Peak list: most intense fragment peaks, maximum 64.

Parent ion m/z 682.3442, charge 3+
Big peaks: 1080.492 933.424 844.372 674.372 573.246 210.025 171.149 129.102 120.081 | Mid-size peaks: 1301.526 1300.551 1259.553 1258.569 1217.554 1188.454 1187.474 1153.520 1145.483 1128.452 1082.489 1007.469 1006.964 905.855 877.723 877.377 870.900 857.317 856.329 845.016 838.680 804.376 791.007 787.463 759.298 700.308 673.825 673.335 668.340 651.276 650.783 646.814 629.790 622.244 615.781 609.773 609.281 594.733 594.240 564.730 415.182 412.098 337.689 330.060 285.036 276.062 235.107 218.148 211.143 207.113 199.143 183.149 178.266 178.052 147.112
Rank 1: KDYLHGDNSDIIPTDTIK (prob. 0.60)
Peaks accounted for:
mz,ion
147.112,y1
674.372,y6
337.689,y6 2+
787.463,y7
1145.483,b10
573.246,b10 2+
1258.569,b11
629.790,b11 2+
129.102,y1-H2O
1128.452,b10-NH3
564.730,b10-NH3 2+
415.182,internal PTDT

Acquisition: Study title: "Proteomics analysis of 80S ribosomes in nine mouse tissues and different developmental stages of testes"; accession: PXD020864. Sample: Mus musculus. Experimental condition: material: liver; time: adult; extract: 80S ribosome (monosome) proteins. For digestion, trypsin was used. Fragmentation: HCD; instrument: Orbitrap Fusion Lumos.